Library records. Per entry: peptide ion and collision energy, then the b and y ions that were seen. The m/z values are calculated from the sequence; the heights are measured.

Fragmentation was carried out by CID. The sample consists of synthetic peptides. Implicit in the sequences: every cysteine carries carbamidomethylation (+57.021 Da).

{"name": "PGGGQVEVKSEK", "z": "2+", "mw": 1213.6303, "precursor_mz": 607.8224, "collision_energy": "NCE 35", "masses": [212.103, 269.124, 276.155, 363.187, 397.183, 409.735, 426.732, 470.248, 473.764, 491.282, 496.251, 502.275, 530.785, 534.770, 559.296, 590.351, 625.294, 719.393, 724.362, 818.462, 852.457, 939.489, 946.520, 1003.542, 1060.563, 1068.532, 1117.585], "heights": [60, 130, 70, 549, 300, 30, 20, 40, 140, 370, 320, 90, 669, 250, 889, 999, 310, 529, 450, 490, 370, 60, 70, 80, 120, 290, 150], "assignment": ["b3", "b4", "y2", "y3", "b5", "y7²⁺", "b9²⁺", "b10²⁺", "y8²⁺", "y4", "b6", "y9²⁺", "y10²⁺", "b11²⁺", "y11²⁺", "y5", "b7", "y6", "b8", "y7", "b9", "b10", "y8", "y9", "y10", "b11", "y11"]}

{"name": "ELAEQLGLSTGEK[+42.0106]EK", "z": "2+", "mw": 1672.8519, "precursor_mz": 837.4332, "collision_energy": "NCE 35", "masses": [276.155, 314.171, 410.706, 443.214, 446.261, 467.248, 571.272, 575.304, 616.330, 632.325, 680.851, 684.356, 699.859, 716.370, 733.373, 741.378, 772.912, 820.405, 854.462, 933.489, 941.494, 990.510, 1042.542, 1099.563, 1103.594, 1228.606, 1231.653, 1360.695, 1398.711, 1431.733, 1527.754], "heights": [20, 20, 20, 30, 80, 20, 60, 60, 20, 250, 40, 210, 10, 100, 280, 90, 10, 929, 170, 230, 90, 999, 40, 20, 350, 40, 140, 50, 30, 30, 40], "assignment": ["y2", "b3", "y7²⁺", "b4", "y3", "y8²⁺", "b5", "y4", "y11²⁺", "y5", "y12²⁺", "b6", "b13²⁺", "y13²⁺", "y6", "b7", "y14²⁺", "y7", "b8", "y8", "b9", "y9", "b10", "b11", "y10", "b12", "y11", "y12", "b13", "y13", "b14"]}

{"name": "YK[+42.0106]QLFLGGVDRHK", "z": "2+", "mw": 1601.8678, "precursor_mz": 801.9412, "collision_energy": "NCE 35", "masses": [284.172, 334.176, 356.198, 440.273, 441.251, 462.235, 475.261, 555.300, 571.327, 575.319, 582.308, 635.357, 654.368, 660.359, 711.390, 720.410, 722.387, 728.888, 768.411, 835.471, 881.495, 892.493, 949.514, 1028.564, 1048.583, 1141.648, 1163.609, 1269.706, 1319.711, 1439.812, 1456.770], "heights": [70, 360, 10, 549, 150, 350, 20, 170, 40, 200, 20, 210, 40, 30, 300, 90, 240, 410, 999, 200, 569, 110, 40, 539, 130, 390, 230, 300, 240, 10, 160], "assignment": ["y2", "b2", "y6²⁺", "y3", "y8²⁺", "b3", "b8²⁺", "y4", "y10²⁺", "b4", "b10²⁺", "y11²⁺", "y5", "b11²⁺", "y6", "y12²⁺", "b5", "b12²⁺", "y7", "b6", "y8", "b7", "b8", "y9", "b9", "y10", "b10", "y11", "b11", "y12", "b12"]}